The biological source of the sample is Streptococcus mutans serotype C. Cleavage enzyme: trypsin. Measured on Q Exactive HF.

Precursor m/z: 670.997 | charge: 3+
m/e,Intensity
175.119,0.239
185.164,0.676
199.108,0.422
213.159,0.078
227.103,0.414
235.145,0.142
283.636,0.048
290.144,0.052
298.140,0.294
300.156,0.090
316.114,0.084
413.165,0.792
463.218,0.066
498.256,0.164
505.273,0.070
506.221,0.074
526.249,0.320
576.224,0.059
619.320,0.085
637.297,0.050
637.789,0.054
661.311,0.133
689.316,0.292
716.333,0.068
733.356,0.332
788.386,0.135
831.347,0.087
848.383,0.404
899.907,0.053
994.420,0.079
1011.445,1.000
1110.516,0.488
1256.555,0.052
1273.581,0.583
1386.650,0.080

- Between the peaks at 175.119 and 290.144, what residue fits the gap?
  A gap of 115.025 fits aspartate (D), residue mass 115.027.

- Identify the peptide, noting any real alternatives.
  VLPEADIYVYDNNSKDR
Posterior probability: 99%

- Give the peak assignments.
  175.119: y1+, 290.144: y2+, 505.273: y4+, 619.320: y5+, 733.356: y6+, 848.383: y7+, 1011.445: y8+, 506.221: y8++, 1110.516: y9+, 1273.581: y10+, 637.297: y10++, 1386.650: y11+, 899.907: y15++, 213.159: b2+, 716.333: y6-NH3+, 831.347: y7-NH3+, 994.420: y8-NH3+, 1256.555: y10-NH3+, 185.164: a2+, 199.108: PE-CO internal, 227.103: PE internal, 298.140: PEA internal, 300.156: ADI internal, 316.114: EAD internal, 413.165: PEAD internal, 463.218: ADIY internal, 526.249: PEADI internal, 689.316: PEADIY internal

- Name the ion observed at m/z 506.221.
  m/z 506.221 is assigned as y8++, that is, the last 8 residues (YDNNSKDR), charge 2+.

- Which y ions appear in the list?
  y1, y2, y4, y5, y6, y7, y8, y9, y10, y11 and y15.

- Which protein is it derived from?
  Uncharacterized protein (Q8KZ89), residues 28 to 44; it is shared, with other genes numbering 1.